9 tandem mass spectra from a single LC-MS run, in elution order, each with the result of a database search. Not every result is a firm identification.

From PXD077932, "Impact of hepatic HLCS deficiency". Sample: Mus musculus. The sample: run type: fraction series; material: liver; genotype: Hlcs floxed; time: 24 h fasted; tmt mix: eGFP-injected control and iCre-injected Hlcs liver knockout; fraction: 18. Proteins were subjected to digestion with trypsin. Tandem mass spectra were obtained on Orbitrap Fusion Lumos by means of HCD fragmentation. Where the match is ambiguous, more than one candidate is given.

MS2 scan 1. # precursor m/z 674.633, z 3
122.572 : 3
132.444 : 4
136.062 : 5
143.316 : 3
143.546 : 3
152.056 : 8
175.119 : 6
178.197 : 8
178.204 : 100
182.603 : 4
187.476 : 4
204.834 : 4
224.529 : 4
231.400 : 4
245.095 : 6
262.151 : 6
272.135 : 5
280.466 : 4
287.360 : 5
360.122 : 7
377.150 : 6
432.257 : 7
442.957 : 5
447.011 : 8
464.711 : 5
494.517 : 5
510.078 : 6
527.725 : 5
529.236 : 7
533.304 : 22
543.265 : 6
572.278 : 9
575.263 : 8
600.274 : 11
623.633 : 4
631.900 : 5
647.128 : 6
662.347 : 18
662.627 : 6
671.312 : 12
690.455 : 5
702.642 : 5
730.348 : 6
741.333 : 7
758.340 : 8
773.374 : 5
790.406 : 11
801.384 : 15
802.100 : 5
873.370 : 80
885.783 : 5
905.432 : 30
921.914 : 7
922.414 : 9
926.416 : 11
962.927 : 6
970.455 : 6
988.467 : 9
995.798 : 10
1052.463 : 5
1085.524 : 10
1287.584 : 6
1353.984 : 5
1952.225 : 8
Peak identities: none
First choice: unidentified
Precursor neutral mass: 2020.877 Da

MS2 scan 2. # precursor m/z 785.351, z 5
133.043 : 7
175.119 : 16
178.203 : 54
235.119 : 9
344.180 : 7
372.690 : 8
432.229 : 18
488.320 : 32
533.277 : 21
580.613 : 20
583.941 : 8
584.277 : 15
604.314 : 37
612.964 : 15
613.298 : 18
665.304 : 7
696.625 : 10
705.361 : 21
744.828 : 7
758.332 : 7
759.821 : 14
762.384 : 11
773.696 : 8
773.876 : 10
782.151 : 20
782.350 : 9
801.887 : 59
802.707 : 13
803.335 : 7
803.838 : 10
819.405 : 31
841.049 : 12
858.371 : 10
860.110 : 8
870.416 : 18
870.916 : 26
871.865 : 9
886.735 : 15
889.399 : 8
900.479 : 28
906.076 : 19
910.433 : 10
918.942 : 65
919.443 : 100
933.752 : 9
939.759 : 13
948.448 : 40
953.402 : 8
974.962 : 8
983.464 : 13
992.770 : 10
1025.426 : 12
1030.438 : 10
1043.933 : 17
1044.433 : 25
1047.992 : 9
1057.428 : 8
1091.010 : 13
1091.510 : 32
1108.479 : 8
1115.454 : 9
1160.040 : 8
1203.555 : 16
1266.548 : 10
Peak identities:
| m/z | ion |
|---|---|
| 175.119 | y1 |
| 488.320 | y4 |
| 900.479 | y8 |
| 801.887 | y14²⁺ |
| 870.416 | y15²⁺ |
| 580.613 | y15³⁺ |
| 918.942 | y16²⁺ |
| 612.964 | y16³⁺ |
| 983.464 | y17²⁺ |
| 1091.010 | y19²⁺ |
| 432.229 | b2 |
| 533.277 | b3 |
| 604.314 | b4 |
| 705.361 | b5 |
| 762.384 | b6 |
| 819.405 | b7 |
| 948.448 | b8 |
| 1108.479 | b9 |
| 1266.548 | b11 |
| 759.821 | b13²⁺ |
| 803.335 | b14²⁺ |
| 871.865 | b15²⁺ |
| 1043.933 | b18²⁺ |
| 910.433 | y16-NH3²⁺ |
| 235.119 | PH internal |
| 133.043 | imm C(cam) |
| 613.298 | y16³⁺ iso1 |
| 803.838 | b14²⁺ iso1 |
| 870.916 | y15²⁺ iso1 |
| 919.443 | y16²⁺ iso1 |
| 1044.433 | b18²⁺ iso1 |
| 1091.510 | y19²⁺ iso1 |
First choice: (tmt)-SDTATGGEC(cam)TGHDSHSQEPHGC(cam)SNQRPAEDLTVR
Reliability: almost certain, 99%
Molecular formula: C152[13C]4H245N52[15N]O62S2; Bonds covered: 19 of 33; Protein match: UBX domain-containing protein 4 (Ubxn4, Q8VCH8); Precursor neutral mass: 3921.719 Da; Residues whose order the peaks leave open: S1-D2, T10-G11, H12-D13, S16-Q17, G21-R26, P27-D30, L31-V33

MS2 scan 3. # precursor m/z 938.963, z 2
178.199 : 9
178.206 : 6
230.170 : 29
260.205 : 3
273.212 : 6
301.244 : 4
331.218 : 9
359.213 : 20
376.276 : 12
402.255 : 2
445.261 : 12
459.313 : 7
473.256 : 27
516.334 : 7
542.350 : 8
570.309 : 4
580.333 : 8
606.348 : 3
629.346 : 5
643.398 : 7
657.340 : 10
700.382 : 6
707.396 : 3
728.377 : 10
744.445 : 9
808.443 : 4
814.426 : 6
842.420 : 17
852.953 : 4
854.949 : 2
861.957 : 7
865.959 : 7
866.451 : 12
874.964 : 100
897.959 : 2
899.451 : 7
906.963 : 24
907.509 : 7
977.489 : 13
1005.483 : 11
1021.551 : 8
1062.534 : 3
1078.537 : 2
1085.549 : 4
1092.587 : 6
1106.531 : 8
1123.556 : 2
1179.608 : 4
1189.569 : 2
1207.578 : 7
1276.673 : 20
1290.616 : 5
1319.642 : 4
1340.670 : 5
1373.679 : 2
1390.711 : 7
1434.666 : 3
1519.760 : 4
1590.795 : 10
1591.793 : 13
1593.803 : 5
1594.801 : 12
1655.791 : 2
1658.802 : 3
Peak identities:
| m/z | ion |
|---|---|
| 376.276 | y1 |
| 359.213 | b1 |
| 473.256 | b2 |
| 570.309 | b3 |
| 657.340 | b4 |
| 728.377 | b5 |
| 842.420 | b6 |
| 1005.483 | b7 |
| 1106.531 | b8 |
| 1207.578 | b9 |
| 459.313 | y2-CH4SO |
| 606.348 | y3-CH4SO |
| 707.396 | y4-CH4SO |
| 808.443 | y5-CH4SO |
| 1085.549 | y7-CH4SO |
| 1340.670 | y10-CH4SO |
| 1189.569 | b9-H2O |
| 1290.616 | b10-CH4SO |
| 331.218 | a1 |
| 445.261 | a2 |
| 629.346 | a4 |
| 700.382 | a5 |
| 814.426 | a6 |
| 977.489 | a7 |
| 1078.537 | a8 |
| 906.963 | parent-CH4SO²⁺ |
| 230.170 | intact tag |
First choice: (tmt)-ENPSANYTTM(ox)M(ox)K(tmt)
Reliability: almost certain, 99%
Molecular formula: C73[13C]8H131N17[15N]2O27S2; Bonds covered: 10 of 11; Protein match: Sulfotransferase 1 family member D1 (Sult1d1, Q3UZZ6); Precursor neutral mass: 1875.911 Da; Residues whose order the peaks leave open: none

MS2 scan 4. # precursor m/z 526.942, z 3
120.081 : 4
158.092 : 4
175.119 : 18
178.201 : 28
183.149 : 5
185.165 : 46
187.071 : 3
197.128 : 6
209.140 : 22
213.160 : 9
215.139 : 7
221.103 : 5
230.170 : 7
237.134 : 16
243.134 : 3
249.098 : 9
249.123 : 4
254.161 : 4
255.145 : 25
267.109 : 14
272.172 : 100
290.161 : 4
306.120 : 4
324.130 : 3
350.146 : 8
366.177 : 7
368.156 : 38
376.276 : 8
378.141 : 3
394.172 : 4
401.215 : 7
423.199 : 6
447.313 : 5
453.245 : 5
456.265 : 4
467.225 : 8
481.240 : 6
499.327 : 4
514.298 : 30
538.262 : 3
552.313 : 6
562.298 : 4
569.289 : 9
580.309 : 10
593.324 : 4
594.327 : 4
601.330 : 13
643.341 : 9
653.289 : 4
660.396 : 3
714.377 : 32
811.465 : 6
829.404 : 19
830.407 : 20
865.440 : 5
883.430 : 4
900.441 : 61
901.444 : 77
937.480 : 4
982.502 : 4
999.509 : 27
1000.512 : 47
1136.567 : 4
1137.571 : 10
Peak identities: none
First choice: none found
Precursor neutral mass: 1577.804 Da

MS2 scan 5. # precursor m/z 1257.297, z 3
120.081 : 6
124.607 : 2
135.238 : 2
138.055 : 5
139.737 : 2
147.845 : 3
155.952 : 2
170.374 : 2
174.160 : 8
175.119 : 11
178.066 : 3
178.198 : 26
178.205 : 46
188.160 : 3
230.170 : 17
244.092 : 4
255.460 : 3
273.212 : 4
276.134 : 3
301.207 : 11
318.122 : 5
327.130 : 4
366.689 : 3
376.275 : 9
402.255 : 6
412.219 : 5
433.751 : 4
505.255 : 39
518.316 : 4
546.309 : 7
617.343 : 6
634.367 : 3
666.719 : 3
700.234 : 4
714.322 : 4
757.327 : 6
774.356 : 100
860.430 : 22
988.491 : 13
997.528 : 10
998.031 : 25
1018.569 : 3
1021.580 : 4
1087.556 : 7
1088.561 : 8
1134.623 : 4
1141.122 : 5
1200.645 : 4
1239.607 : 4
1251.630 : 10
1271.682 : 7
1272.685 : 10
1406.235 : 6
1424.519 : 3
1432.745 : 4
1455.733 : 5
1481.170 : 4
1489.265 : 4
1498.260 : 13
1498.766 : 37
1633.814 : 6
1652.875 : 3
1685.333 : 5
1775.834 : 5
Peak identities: none
First choice: unknown
Precursor neutral mass: 3768.869 Da

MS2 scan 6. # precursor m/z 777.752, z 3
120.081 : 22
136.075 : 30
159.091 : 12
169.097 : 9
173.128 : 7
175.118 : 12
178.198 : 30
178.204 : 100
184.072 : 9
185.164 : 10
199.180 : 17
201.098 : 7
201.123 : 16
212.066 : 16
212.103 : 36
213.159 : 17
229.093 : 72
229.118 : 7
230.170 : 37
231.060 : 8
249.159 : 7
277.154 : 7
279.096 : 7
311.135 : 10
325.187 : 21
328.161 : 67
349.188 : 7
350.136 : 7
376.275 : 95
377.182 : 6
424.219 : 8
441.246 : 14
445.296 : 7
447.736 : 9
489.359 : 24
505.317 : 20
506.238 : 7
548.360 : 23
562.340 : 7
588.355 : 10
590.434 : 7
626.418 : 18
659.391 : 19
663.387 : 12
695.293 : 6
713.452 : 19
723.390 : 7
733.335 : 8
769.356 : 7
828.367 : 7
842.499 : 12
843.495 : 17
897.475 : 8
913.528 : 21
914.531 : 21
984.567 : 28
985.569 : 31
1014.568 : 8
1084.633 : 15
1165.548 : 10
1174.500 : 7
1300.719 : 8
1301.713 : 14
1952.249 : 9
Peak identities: none
First choice: none found
Precursor neutral mass: 2330.234 Da

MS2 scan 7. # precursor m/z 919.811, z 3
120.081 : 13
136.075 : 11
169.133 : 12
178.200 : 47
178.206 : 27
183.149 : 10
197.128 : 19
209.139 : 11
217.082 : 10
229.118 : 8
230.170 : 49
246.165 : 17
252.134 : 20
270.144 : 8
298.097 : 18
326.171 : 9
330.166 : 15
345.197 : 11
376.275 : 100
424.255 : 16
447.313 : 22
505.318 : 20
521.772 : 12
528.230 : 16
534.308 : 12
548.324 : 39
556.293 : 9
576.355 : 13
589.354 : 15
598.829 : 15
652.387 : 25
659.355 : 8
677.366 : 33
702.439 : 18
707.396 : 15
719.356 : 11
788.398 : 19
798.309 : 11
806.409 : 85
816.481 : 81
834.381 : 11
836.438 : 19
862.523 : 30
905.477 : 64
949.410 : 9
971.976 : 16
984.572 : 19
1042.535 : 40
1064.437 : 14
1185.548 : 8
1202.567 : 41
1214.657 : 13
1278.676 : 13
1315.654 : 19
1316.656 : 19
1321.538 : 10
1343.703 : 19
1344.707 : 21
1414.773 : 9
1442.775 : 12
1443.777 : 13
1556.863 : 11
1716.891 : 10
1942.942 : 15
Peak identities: none
First choice: none found
Precursor neutral mass: 2756.411 Da

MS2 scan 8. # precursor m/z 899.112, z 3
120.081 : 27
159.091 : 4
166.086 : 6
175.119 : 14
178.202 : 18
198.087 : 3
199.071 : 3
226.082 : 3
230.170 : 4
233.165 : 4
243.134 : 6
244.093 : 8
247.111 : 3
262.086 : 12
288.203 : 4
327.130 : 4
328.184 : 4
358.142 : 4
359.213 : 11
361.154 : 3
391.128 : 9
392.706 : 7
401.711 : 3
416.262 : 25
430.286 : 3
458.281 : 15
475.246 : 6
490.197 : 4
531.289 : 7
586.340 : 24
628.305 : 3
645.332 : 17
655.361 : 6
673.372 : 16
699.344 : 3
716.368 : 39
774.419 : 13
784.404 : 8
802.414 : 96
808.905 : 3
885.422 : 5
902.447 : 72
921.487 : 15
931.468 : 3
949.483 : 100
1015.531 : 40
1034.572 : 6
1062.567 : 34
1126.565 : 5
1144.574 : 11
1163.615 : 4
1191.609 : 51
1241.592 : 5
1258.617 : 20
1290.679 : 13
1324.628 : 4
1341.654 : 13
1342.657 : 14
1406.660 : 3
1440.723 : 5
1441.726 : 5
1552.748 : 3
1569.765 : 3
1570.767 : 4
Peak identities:
| m/z | ion |
|---|---|
| 175.119 | y1 |
| 288.203 | y2 |
| 416.262 | y3 |
| 531.289 | y4 |
| 645.332 | y5 |
| 716.368 | y6 |
| 902.447 | y7 |
| 1015.531 | y8 |
| 1144.574 | y9 |
| 1258.617 | y10 |
| 359.213 | b1 |
| 458.281 | b2 |
| 586.340 | b3 |
| 673.372 | b4 |
| 802.414 | b5 |
| 949.483 | b6 |
| 1062.567 | b7 |
| 1191.609 | b8 |
| 1290.679 | b9 |
| 628.305 | y5-NH3 |
| 699.344 | y6-NH3 |
| 885.422 | y7-NH3 |
| 1126.565 | y9-H2O |
| 1241.592 | y10-NH3 |
| 1341.654 | y11-CH4SO |
| 1440.723 | y12-CH4SO |
| 1569.765 | y13-CH4SO |
| 655.361 | b4-H2O |
| 784.404 | b5-H2O |
| 931.468 | b6-H2O |
| 430.286 | a2 |
| 774.419 | a5 |
| 921.487 | a6 |
| 1034.572 | a7 |
| 1163.615 | a8 |
| 226.082 | NE-H2O internal |
| 243.134 | IE internal |
| 244.093 | NE internal |
| 247.111 | VM(ox) internal |
| 262.086 | M(ox)N internal |
| 361.154 | VM(ox)N internal |
| 391.128 | M(ox)NE internal |
| 490.197 | EVM(ox)N internal |
| 120.081 | imm F |
| 159.091 | imm W |
| 230.170 | intact tag |
| 1342.657 | y11-CH4SO iso1 |
| 1441.726 | y12-CH4SO iso1 |
| 1570.767 | y13-CH4SO iso1 |
First choice: (tmt)-EVQSEFIEVM(ox)NEIWANDQIR
Reliability: almost certain, 99%
Molecular formula: C115[13C]4H184N29[15N]O39S; Bonds covered: 19 of 19; Protein match: Trifunctional enzyme subunit alpha, mitochondrial (Hadha, Q8BMS1); Precursor neutral mass: 2694.314 Da; Residues whose order the peaks leave open: none

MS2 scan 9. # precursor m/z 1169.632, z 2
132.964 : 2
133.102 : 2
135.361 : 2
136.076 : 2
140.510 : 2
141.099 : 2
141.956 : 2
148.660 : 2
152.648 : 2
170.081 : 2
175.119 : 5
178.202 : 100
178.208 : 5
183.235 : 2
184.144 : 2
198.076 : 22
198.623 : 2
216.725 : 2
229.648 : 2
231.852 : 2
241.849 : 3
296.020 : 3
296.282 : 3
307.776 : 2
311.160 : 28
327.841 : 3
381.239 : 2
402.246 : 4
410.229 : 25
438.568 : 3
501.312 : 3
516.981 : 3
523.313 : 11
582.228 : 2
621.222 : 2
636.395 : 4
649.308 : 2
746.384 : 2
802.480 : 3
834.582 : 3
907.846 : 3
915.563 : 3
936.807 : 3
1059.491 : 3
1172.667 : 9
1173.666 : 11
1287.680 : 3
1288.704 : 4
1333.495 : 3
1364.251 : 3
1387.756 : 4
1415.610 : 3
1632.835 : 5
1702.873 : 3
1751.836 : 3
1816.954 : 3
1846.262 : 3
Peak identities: none
First choice: no reliable match
Precursor neutral mass: 2337.249 Da